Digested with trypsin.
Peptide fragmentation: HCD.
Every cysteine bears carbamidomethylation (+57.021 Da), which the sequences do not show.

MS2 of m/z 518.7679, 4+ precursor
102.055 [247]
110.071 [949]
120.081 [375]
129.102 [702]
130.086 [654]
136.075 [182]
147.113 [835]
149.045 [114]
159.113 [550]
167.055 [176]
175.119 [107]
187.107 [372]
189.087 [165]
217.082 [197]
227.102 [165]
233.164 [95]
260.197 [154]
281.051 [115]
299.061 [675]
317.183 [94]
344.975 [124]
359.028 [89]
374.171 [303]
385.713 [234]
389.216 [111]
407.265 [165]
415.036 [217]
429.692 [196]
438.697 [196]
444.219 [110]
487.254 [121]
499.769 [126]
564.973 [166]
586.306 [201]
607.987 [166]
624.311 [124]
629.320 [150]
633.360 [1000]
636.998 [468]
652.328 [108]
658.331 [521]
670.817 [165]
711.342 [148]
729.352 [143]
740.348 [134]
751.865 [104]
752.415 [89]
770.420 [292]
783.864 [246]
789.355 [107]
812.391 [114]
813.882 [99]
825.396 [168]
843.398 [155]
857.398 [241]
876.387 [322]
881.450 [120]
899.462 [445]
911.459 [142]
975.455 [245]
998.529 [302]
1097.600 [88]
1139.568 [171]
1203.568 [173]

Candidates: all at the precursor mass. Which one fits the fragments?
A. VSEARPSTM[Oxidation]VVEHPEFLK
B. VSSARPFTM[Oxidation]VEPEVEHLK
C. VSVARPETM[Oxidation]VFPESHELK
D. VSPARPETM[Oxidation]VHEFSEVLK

The answer is VSEARPSTM[Oxidation]VVEHPEFLK, option A. Ion matches (b and y): 16 for A, 5 for B, 5 for C and 6 for D.

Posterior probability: 99%
Peak labels: 147.113: y1 | 260.197: y2 | 407.265: y3 | 633.360: y5 | 317.183: y5++ | 770.420: y6 | 385.713: y6++ | 899.462: y7 | 998.529: y8 | 499.769: y8++ | 1097.600: y9 | 586.306: y15+++ | 629.320: y16+++ | 658.331: y17+++ | 187.107: b2 | 975.455: b9 | 129.102: y1-H2O | 130.086: y1-NH3 | 752.415: y6-H2O | 881.450: y7-H2O | 911.459: b9-CH4SO | 711.342: b13-H2O++ | 159.113: a2 | 189.087: internal-ST | 217.082: internal-SE | 227.102: internal-PE | 374.171: internal-PEF | 444.219: internal-SEAR | 487.254: internal-PEFL | 102.055: imm(E) | 110.071: imm(H) | 120.081: imm(F)